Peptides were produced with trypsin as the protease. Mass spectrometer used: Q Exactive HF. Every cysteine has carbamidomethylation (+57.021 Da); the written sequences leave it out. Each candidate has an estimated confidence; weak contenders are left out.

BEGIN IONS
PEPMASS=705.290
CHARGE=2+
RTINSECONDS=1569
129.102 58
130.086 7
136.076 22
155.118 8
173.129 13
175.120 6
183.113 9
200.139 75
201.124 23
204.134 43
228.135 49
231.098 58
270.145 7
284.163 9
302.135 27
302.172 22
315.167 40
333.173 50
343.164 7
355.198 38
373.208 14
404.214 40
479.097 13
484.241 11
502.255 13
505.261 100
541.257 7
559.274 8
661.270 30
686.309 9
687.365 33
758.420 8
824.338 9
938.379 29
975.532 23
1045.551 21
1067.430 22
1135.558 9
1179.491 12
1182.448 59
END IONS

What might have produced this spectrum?
1. NLDENYCRNPD 0.99

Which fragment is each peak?
231.098  y2
661.270  y5
824.338  y6
938.379  y7
1067.430  y8
1182.448  y9
228.135  b2
343.164  b3
1179.491  b9
200.139  a2
315.167  a3
136.076  immonium Y

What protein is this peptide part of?
Plasminogen (PLG, P00747), residues 318 to 328.

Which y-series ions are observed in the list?
y2, y5, y6, y7, y8 and y9.

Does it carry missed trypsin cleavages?
Uncut after R8; total 1.

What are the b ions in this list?
b2, b3 and b9.